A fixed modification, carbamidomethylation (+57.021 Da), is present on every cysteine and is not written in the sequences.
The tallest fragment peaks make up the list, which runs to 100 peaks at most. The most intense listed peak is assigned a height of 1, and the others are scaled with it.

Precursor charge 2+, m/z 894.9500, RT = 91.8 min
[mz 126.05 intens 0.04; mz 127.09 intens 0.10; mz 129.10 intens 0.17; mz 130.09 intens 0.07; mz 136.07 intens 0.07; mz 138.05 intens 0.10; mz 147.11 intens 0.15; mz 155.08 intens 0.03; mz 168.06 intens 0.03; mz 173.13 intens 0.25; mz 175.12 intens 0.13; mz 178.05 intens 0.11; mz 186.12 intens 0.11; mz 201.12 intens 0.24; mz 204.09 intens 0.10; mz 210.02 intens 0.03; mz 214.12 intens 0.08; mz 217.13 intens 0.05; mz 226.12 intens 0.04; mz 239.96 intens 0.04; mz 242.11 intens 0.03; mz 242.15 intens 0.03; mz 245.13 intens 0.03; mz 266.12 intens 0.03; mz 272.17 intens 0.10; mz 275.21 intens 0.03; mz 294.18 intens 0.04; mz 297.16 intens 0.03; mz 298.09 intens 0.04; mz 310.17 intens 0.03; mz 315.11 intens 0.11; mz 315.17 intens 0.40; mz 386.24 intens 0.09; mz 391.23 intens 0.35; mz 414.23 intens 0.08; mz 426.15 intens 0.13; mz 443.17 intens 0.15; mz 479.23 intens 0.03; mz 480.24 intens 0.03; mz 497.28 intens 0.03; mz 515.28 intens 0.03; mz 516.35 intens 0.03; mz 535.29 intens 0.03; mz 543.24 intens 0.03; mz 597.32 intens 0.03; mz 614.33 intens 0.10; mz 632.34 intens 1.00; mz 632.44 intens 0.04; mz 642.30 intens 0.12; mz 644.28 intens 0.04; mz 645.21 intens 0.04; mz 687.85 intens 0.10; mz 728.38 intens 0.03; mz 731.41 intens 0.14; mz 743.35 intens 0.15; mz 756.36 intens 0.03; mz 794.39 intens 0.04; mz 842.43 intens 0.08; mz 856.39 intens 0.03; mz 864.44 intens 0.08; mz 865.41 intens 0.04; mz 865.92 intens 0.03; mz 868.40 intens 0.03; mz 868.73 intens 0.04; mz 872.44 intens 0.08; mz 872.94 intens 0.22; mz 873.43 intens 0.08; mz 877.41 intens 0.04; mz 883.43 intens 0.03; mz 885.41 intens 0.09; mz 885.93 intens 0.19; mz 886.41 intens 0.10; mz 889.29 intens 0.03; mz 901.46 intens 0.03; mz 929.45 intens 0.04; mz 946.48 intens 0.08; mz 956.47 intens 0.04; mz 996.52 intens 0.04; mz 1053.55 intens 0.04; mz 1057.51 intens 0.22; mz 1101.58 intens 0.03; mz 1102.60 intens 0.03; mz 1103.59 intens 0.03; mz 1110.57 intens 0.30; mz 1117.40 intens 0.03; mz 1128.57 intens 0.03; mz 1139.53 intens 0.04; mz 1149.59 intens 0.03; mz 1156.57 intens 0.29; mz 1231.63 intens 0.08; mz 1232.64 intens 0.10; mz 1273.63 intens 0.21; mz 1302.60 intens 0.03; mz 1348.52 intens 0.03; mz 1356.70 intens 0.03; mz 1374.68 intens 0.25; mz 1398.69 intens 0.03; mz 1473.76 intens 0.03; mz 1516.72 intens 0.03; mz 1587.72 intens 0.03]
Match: SLNVTYGGHQVPGSPFK with an M+1 precursor (90%)
Modified residues: none
Elemental formula: C81H122N22O24
Explained intensity: 61%
Cleavages seen: 14 of 16
Protein: Filamin-A (FLNA, P21333)
Protein positions: 1423-1439
Protein's organism: Homo sapiens
What each peak is: 632.34: y6; 315.17: b3; 391.23: y3; 1110.57: y11; 1156.57: b11; 1374.68: y13; 173.13: a2; 201.12: b2; 1057.51: b10; 1273.63: y12; 885.93: precursor-NH3²⁺; 129.10: y1-H2O; 147.11: y1; 731.41: y7; 186.12: int. NV-CO; 614.33: y6-H2O; 127.09: int. PG-CO; 687.85: y13²⁺; 386.24: a4; 414.23: b4; 214.12: int. NV; 136.07: immonium Y; 130.09: y1-NH3; 217.13: int. PF-CO; 929.45: b9; 1053.55: y10; 794.39: y15²⁺; 294.18: y2; 996.52: y9; 497.28: b5-H2O; 728.38: y14-H2O²⁺; 245.13: int. PF; 1473.76: y14; 155.08: int. PG; 297.16: b3-H2O; 901.46: a9; 535.29: y5; 515.28: b5; 242.11: int. PGS

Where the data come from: Sample origin: Homo sapiens. The data were collected using HCD fragmentation.